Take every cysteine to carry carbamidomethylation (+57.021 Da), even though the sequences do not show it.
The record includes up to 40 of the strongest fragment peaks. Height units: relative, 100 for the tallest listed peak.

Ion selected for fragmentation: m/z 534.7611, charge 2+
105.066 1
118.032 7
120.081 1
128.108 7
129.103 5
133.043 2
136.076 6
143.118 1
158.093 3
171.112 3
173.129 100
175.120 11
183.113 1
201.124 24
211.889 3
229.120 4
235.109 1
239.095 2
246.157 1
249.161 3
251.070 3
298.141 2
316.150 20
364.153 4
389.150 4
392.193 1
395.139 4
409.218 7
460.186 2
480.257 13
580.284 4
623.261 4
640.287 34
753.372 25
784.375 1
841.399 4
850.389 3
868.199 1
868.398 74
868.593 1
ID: SIDLCAYAR (prob. 99%)
Formula: C45H73N13O15S
Precursor mass error: +0.6 ppm
Share of listed intensity explained: 87%
Termini: one end was not made by the enzyme
Order taken from the database: S1-I2
Interpreted peaks:
105.066 1 ?
118.032 7 ?
120.081 1 ?
128.108 7 ?
129.103 5 ?
133.043 2 immonium C(cam)
136.076 6 immonium Y
143.118 1 ?
158.093 3 y1-NH3
171.112 3 ?
173.129 100 a2
175.120 11 y1
183.113 1 b2-H2O
201.124 24 b2
211.889 3 ?
229.120 4 int. ID
235.109 1 int. AY
239.095 2 ?
246.157 1 y2
249.161 3 ?
251.070 3 ?
298.141 2 b3-H2O
316.150 20 b3
364.153 4 ?
389.150 4 int. DLC
392.193 1 y3-NH3
395.139 4 int. CAY
409.218 7 y3
460.186 2 int. DLCA
480.257 13 y4
580.284 4 ?
623.261 4 y5-NH3
640.287 34 y5
753.372 25 y6
784.375 1 ?
841.399 4 ?
850.389 3 y7-H2O
868.199 1 ?
868.398 74 y7
868.593 1 ?

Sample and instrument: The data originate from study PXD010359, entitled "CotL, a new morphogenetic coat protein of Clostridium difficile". Sample organism: Clostridioides difficile 630. Conditions of this sample: strain: 630; material: spores; extract: total spore proteins, urea 8 M. The proteins were cleaved with trypsin. Mass spectrometer Q Exactive HF, fragmentation HCD.